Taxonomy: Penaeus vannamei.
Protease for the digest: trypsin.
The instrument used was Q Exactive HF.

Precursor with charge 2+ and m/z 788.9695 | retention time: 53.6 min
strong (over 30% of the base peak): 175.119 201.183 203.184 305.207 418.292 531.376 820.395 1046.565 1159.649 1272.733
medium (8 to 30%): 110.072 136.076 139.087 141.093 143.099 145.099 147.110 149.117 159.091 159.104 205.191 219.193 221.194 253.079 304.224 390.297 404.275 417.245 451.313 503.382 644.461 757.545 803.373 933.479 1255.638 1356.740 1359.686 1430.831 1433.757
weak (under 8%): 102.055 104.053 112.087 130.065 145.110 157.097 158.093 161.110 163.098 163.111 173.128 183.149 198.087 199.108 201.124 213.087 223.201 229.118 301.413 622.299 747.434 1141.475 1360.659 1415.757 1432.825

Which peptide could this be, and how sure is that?
[iTRAQ8plex]-LIILPTFQGDR
Estimated probability: 99%
Runners-up: none close

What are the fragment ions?
175.119: y(1), 622.299: y(5), 820.395: y(7), 933.479: y(8), 1046.565: y(9), 1159.649: y(10), 418.292: b(1), 531.376: b(2), 644.461: b(3), 757.545: b(4), 158.093: y(1)-NH3, 803.373: y(7)-NH3, 390.297: a(1), 503.382: a(2), 199.108: internal PT, 112.087: imm R-NH3

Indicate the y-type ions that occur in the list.
y1, y5, y7, y8, y9 and y10.

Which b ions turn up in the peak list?
b1, b2, b3 and b4.

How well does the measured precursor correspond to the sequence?
Error in ppm: -3.0 (calculated m/z 788.9718).